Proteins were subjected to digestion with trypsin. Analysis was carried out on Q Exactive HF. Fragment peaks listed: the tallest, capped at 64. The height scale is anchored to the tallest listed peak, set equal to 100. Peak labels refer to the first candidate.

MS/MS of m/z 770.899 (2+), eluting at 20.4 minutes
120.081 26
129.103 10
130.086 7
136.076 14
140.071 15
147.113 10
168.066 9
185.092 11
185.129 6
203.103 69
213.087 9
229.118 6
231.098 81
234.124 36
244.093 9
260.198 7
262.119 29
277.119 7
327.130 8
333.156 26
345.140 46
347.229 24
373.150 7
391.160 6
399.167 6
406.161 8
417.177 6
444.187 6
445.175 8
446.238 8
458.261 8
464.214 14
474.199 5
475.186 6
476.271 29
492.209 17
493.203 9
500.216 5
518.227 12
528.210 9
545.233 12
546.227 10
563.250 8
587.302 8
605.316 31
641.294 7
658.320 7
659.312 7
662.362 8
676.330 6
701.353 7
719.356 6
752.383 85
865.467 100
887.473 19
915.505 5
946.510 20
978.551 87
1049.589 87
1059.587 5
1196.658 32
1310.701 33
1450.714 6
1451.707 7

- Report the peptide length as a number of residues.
  The peptide is 13 residues long.

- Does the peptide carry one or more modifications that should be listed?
  None to report.

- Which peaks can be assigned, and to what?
  865.467 y7; 1049.589 y9; 978.551 y8; 752.383 y6; 231.098 b2; 203.103 a2; 345.140 b3; 234.124 internal NF-CO; 1310.701 y11; 1196.658 y10; 605.316 y5; 476.271 y4; 262.119 internal NF; 333.156 internal NFA; 120.081 imm. F; 347.229 y3; 492.209 b4; 464.214 a4; 545.233 b5-H2O; 129.103 y1-H2O; 147.113 y1; 213.087 b2-H2O; 244.093 internal EN; 563.250 b5; 458.261 y4-H2O; 406.161 internal FEE; 446.238 internal NFAL; 587.302 y5-H2O; 327.130 b3-H2O; 373.150 internal ENF-H2O; 658.320 b6-H2O; 260.198 y2; 130.086 y1-NH3; 277.119 internal FE; 185.129 internal AL; 475.186 b4-NH3; 676.330 b6; 391.160 internal ENF; 474.199 b4-H2O

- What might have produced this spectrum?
  TENFALLFEESLK (firm)